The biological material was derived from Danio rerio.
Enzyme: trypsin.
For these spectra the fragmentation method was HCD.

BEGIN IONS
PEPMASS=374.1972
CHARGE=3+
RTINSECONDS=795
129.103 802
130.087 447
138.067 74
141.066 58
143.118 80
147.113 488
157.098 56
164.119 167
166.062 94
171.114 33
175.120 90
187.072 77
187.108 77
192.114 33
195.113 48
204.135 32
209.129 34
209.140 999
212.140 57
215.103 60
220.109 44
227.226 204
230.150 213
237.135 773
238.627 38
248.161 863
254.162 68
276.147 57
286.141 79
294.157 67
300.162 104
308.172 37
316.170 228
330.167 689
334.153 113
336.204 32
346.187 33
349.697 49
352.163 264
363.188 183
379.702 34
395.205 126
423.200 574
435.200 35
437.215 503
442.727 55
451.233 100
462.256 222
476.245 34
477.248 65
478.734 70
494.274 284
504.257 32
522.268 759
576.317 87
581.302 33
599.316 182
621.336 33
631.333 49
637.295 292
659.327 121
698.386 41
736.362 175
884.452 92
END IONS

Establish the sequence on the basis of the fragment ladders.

Precursor m/z = 374.1972, charge = 3+, neutral mass = 1119.570 Da.

y-ion series, C-terminus onward, starting at 19.018 (water plus a proton):
y1 147.113: +128.095 = K
y2 248.161: +101.048 = T
y3 363.188: +115.027 = D
y4 462.256: +99.068 = V
y5 599.316: +137.060 = H
y6 698.386: +99.070 = V
y? 884.452: +186.066 = a gap (could be W, or A + D, or E + G, in either order)
Interval from the last y ion to the full peptide (MH+): 236.13 = a gap (could be H + V, in either order)

In the b series, reading runs from the N-terminus and begins at a proton (1.007):
b2 237.135: +236.128 = a gap (could be H + V, in either order)
b3 294.157: +57.022 = G
b4 423.200: +129.043 = E
b5 522.268: +99.068 = V
b6 659.327: +137.059 = H

Partial sequence: {236.128}GEVHVDTK.

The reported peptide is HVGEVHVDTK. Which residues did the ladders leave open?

- HV: calculated 236.127, observed 236.128
Whole peptide: calculated 1119.567 Da, measured 1119.570.

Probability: 99%
Assignments:
ion	m/z
a(2)	209.140
y(2)	248.161
y(1)-H2O	129.103
b(2)	237.135
b(5)	522.268
b(6)++	330.167
b(4)	423.200
b(8)++	437.215
y(1)	147.113
y(1)-NH3	130.087
a(5)	494.274
internal HVD	352.163
y(4)	462.256
y(2)-H2O	230.150
y(3)	363.188
y(5)	599.316
a(4)	395.205
b(6)	659.327
y(5)++	300.162
internal VHVD	451.233
y(8)	884.452
internal VGE	286.141
internal GE	187.072
internal VD-CO	187.108
b(9)-H2O++	478.734
b(3)	294.157
internal VD	215.103
b(3)-H2O	276.147
internal VG	157.098
y(8)++	442.727
a(6)	631.333
y(6)++	349.697
y(6)	698.386
b(7)++	379.702
y(5)-H2O	581.302
internal VHV	336.204
b(5)-H2O	504.257